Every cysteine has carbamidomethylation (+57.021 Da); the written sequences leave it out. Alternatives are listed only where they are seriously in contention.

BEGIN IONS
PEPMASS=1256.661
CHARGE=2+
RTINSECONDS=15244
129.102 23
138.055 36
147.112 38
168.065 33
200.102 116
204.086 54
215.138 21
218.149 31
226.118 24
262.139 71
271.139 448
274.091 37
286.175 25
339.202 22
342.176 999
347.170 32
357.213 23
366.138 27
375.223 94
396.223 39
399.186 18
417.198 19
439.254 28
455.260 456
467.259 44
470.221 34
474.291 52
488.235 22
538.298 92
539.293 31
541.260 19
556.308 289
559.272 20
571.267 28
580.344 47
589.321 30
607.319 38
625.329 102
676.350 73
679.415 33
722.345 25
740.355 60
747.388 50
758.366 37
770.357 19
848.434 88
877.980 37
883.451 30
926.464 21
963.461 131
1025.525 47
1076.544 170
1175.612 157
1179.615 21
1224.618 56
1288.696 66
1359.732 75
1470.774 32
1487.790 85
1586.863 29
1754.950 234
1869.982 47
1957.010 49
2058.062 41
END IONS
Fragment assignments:
147.112	y1+ +K
262.139	y2+ +D
375.223	y3+ +L
474.291	y4+ +V
589.321	y5+ +D
676.350	y6+ +S
747.388	y7+ +A
848.434	y8+ +T
963.461	y9+ +D
1076.544	y10+ +L
1175.612	y11+ +V
1288.696	y12+ +I
1359.732	y13+ +A
1487.790	y14+ +Q
1586.863	y15+ +V
1754.950	y17+ +PA
877.980	y17++
1869.982	y18+ +D
1957.010	y19+ +S
2058.062	y20+ +T
200.102	b2+ +[Carbamyl]-GV
271.139	b3+ +A
342.176	b4+ +A
455.260	b5+ +L
556.308	b6+ +T
758.366	b8+ +SD
926.464	b10+ +PA
1025.525	b11+ +V
1224.618	b13+ +QA
129.102	y1-H2O+
357.213	y3-H2O+
1470.774	y14-NH3+
538.298	b6-H2O+
625.329	b7-H2O+
740.355	b8-H2O+
215.138	int LT
286.175	int ALT
396.223	int PAVQ
417.198	int LTSD
467.259	int PAVQA
580.344	int PAVQAI
Hits:
1. [Carbamyl]-GVAALTSDPAVQAIVLDTASDVLDK	very high, 99%
Monoisotopic mass: 2511.3068 Da | Intensity explained: 87% | Bond coverage: 22 of 24 | Protein match: Talin-1 (TLN1, Q9Y490) | Position in protein: 1137-1161 | Organism: Homo sapiens

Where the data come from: The biological material was derived from Homo sapiens. The protease here was trypsin. Precursor fragmentation: HCD.